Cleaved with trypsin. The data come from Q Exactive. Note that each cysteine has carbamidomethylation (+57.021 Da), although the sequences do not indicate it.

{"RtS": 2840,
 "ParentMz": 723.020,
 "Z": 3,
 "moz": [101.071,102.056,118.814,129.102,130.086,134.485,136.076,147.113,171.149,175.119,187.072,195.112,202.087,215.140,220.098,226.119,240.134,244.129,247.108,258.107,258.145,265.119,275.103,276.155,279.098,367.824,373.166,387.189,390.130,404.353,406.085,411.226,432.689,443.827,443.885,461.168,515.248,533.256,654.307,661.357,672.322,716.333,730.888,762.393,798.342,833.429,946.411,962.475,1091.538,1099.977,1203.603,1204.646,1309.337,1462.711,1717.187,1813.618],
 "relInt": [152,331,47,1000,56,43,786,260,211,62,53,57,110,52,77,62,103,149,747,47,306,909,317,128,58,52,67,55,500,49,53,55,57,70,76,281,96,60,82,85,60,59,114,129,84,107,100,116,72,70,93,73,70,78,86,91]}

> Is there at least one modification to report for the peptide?
The answer is no.

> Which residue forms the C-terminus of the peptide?
Lysine, i.e. K.

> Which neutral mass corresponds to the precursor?
2166.038 Da; that is (m/z − 1.00728) times 3.

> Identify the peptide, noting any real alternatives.
EYDALDKEIQEATKQEEK
Confidence: 99%
Other possibilities: none in contention

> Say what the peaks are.
101.07 (Imm-Q), 102.06 (a1), 129.10 (y1-H2O), 130.09 (y1-NH3), 136.08 (Imm-Y), 147.11 (y1), 187.07 (int DA), 244.13 (int DK), 258.11 (int QE), 258.15 (y2-H2O), 265.12 (a2), 275.10 (b2-H2O), 276.16 (y2), 279.10 (int YD), 387.19 (y3-H2O), 390.13 (b3-H2O), 461.17 (b4-H2O), 515.25 (y4-H2O), 533.26 (y4), 661.36 (y5), 730.89 (y12^2+), 762.39 (y6), 833.43 (y7), 946.41 (b8-H2O), 962.48 (y8), 1203.60 (y10)

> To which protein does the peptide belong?
Nucleic acid-binding protein (FUT82_13300, A0A0B7GRU6, Treponema phagedenis), residues 91 to 108.

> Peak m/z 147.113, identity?
The peak at m/z 147.113 belongs to y1, i.e. the last residue (K), charge 1+.